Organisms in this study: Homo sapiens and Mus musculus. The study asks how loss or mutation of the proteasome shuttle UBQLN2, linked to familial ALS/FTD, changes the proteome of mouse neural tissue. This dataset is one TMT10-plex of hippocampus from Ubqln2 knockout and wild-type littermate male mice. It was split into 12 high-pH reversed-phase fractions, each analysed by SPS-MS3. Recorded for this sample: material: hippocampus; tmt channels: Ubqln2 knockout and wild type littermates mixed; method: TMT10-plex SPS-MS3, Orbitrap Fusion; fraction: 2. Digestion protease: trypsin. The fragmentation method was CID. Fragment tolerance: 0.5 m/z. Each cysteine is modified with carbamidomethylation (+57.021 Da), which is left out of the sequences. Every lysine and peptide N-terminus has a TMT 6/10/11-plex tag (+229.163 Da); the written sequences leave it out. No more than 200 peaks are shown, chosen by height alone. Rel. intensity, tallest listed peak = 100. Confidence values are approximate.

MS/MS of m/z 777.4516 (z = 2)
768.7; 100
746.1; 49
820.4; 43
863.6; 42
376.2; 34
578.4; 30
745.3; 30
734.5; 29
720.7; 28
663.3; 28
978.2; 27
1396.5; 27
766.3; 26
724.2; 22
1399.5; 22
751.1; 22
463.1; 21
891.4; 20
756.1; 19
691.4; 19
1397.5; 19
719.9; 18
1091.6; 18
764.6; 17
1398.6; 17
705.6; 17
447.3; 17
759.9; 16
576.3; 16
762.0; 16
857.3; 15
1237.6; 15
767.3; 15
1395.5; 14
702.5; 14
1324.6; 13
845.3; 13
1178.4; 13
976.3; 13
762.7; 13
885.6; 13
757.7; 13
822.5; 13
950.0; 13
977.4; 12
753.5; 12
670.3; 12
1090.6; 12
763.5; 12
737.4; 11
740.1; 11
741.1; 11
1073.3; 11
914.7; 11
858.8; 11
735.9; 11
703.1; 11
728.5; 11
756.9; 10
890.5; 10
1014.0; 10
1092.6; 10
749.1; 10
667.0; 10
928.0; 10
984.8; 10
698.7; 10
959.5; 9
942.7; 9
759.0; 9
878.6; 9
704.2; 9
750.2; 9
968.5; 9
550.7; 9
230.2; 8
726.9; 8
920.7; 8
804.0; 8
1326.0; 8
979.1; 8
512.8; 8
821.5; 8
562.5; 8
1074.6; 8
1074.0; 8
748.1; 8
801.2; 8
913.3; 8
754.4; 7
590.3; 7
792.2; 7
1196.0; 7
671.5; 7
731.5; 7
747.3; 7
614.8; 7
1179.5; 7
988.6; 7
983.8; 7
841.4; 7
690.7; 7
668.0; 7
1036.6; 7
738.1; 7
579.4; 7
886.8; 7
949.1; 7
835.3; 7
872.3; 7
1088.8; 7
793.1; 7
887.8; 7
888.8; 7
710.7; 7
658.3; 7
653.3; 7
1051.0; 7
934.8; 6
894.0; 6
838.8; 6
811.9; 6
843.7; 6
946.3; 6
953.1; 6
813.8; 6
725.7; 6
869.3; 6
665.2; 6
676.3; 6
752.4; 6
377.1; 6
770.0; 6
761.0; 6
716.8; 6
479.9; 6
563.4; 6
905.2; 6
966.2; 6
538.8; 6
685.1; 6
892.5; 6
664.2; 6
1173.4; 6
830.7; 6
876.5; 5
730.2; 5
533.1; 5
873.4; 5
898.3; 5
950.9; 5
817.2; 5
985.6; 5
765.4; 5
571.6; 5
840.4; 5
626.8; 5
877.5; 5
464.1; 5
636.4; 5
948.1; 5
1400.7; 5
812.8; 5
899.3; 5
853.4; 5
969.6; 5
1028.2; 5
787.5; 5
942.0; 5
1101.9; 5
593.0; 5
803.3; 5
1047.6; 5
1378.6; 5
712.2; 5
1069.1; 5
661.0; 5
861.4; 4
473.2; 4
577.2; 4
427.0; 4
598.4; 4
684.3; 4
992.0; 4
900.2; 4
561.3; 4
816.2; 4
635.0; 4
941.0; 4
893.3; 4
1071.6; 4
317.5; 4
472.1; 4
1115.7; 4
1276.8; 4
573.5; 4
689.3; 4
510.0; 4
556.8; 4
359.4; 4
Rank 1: SFNLEASLSK (prob. 99%)
PTMs: only the fixed ones
Identified fragments:
376.2: y1
377.1: y1 M+1
561.3: b3-NH3
576.3: y3
577.2: y3 M+1
578.4: b3
579.4: b3 M+1
663.3: y4 or a4
691.4: b4
734.5: y5
768.7: parent-H2O^2+
820.4: b5
821.5: b5 M+1
863.6: y6
891.4: b6
892.5: b6 M+1
1074.6: b8-NH3
1090.6: y8
1091.6: b8
1092.6: b8 M+1
1178.4: b9
1179.5: b9 M+1
1237.6: y9